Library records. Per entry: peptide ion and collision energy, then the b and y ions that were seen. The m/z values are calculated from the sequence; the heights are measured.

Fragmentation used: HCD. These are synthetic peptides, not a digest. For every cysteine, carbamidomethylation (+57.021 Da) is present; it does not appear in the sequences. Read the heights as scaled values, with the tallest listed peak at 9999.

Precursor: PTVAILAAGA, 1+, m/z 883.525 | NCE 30
147.076|375 y2
199.108|1250 b2
298.176|3501 b3
369.213|9999 b4
482.297|5751 b5
595.381|3125 b6
666.419|5375 b7
737.456|2876 b8

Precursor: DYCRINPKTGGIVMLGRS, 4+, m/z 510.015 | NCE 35
106.050|900 y1
216.632|600 y4²⁺
262.151|100 y2
279.098|300 b2
282.152|800 y5²⁺
319.172|6298 y3
331.686|200 y6²⁺
411.682|200 b6²⁺
432.257|9999 y4
439.128|100 b3
563.297|8700 y5
574.779|300 b9²⁺
586.987|200 y16³⁺
595.229|600 b4
603.290|200 b10²⁺
631.801|600 b11²⁺
662.365|700 y6
688.343|700 b12²⁺
708.313|900 b5
737.877|500 b13²⁺
803.397|100 b14²⁺
822.356|4399 b6
919.409|200 b7
1047.504|300 b8

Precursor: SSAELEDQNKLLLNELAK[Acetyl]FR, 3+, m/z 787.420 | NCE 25
175.071|700 b2
175.119|1100 y1
246.108|900 b3
322.187|2400 y2
338.711|200 y5²⁺
375.151|3300 b4
460.253|1100 y7²⁺
488.235|1999 b5
492.293|3798 y3
516.795|900 y8²⁺
551.754|2300 b10²⁺
563.330|9398 y4
608.296|2900 b11²⁺
617.278|1200 b6
629.880|100 y10²⁺
664.838|2500 b12²⁺
676.414|7900 y5
693.927|400 y11²⁺
721.380|900 b13²⁺
732.305|500 b7
750.948|800 y12²⁺
778.402|1400 b14²⁺
805.457|4099 y6
814.978|900 y13²⁺
842.923|4699 b15²⁺
860.363|400 b8
872.491|3701 y14²⁺
899.465|200 b16²⁺
919.500|9999 y7
937.013|6899 y15²⁺
974.406|600 b9
993.555|5000 y16²⁺
1032.584|5497 y8
1058.076|2099 y17²⁺
1093.594|1600 y18²⁺
1102.501|1400 b10
1145.668|1800 y9
1215.585|3100 b11
1258.752|400 y10
1328.669|3300 b12
1441.753|1100 b13